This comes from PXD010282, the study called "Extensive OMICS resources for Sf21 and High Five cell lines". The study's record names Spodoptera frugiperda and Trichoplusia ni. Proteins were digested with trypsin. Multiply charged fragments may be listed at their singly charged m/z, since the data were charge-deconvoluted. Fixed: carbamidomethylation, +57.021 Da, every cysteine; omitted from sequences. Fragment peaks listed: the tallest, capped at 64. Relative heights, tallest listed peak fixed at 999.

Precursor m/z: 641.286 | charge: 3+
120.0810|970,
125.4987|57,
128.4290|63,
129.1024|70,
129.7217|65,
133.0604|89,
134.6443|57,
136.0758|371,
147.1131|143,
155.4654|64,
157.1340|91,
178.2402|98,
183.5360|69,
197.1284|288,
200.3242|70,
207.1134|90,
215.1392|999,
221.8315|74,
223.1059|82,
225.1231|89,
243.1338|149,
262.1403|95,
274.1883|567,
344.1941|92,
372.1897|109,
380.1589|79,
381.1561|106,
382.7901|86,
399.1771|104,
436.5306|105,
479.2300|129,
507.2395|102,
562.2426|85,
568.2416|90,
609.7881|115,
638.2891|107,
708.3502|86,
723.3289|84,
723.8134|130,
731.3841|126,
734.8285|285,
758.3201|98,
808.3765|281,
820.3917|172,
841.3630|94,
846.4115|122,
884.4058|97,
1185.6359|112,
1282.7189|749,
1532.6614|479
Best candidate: ELFSYFNHM[+15.9949]VMGSTDK
Reliability: 0.80
Alternatives: ELFSYFNHMVM[+15.9949]GSTDK - 0.10
The site of the modification is ambiguous.
Protein match: Probable pseudouridine-5'-phosphatase (LOC113492963, A0A7E5VE09)
Residues: 148-163
Identified fragments, taking the likeliest candidate:
immonium F 120.0810
y1-H2O 129.1024
immonium Y 136.0758
y1 147.1131
a2 215.1392
b2-H2O 225.1231
b2 243.1338
y2 262.1403
b3-H2O 372.1897
internal FNH 399.1771
y5 507.2395
internal YFNH 562.2426
y10++ 568.2416
y6 638.2891
y13-NH3++ 758.3201
y8-CH4SO 820.3917
y13 1532.6614